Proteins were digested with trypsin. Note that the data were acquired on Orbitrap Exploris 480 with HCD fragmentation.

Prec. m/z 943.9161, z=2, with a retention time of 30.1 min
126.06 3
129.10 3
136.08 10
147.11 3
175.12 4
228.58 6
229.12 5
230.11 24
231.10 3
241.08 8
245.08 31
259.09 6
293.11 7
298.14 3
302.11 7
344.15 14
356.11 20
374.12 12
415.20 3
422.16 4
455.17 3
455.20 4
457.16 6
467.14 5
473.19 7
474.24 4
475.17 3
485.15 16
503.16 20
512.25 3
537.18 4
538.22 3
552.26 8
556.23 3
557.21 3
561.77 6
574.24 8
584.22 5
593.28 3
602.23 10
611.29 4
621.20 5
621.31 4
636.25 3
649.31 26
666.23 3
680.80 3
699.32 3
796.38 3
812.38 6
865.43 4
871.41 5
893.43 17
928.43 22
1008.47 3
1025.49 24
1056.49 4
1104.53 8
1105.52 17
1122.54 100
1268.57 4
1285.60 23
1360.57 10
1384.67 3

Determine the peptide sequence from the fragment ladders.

The precursor is at m/z 943.9161, its charge is 2+, and its neutral mass is 1885.818 Da.

y fragments, read from the C-terminus, starting with one water and one proton (19.018):
y2 230.11: +211.09 = possibly N + P (order not shown)
y4 474.24: +244.13 = possibly F + P, or L/I + M (order not shown)
y5 611.29: +137.05 = H
y7 871.41: +260.12 = possibly L/I + M(+15.99), or P + Y (order not shown)
y8 928.43: +57.02 = G
y9 1025.49: +97.06 = P
y10 1122.54: +97.05 = P
y11 1285.60: +163.06 = Y
y12 1384.67: +99.07 = V
From the final y ion to the full peptide (MH+): 502.15 = an unresolved gap

Here is the b series, read from the N-terminus and starting from a proton (1.007):
b2 259.09: +258.08 = tentatively E + E
b3 374.12: +115.03 = D
b4 503.16: +129.04 = E
b5 602.23: +99.07 = V

Combined: [gap 258.08]DEVYPPG[gap 260.12]H[gap 244.13][gap 211.09]. These steps give only the mass of each gap.

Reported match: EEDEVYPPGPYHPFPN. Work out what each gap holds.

EE weighs 258.085, for the gap of 258.08.
PY weighs 260.116, for the gap of 260.12.
PF weighs 244.121, for the gap of 244.13.
PN weighs 211.096, for the gap of 211.09.
Calculated mass 1885.816 Da; observed 1885.818 Da.

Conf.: 99%
Assigned peaks: {"1122.54": "y10", "245.08": "internal ED", "649.31": "internal PPGPYH", "230.11": "y2", "1025.49": "y9", "1285.60": "y11", "928.43": "y8", "356.11": "b3-H2O", "503.16": "b4", "1105.52": "y10-NH3", "485.15": "b4-H2O", "344.15": "internal DEV", "374.12": "b3", "136.08": "Imm-Y", "602.23": "b5", "552.26": "internal PGPYH", "574.24": "a5", "241.08": "b2-H2O", "473.19": "internal EDEV", "561.77": "y10++", "259.09": "b2", "584.22": "b5-H2O", "871.41": "y7", "229.12": "internal EV", "455.20": "internal GPYH", "611.29": "y5", "474.24": "y4", "1268.57": "y11-NH3", "415.20": "internal YPPG", "231.10": "a2", "1384.67": "y12", "512.25": "internal PPGPY", "475.17": "a4"}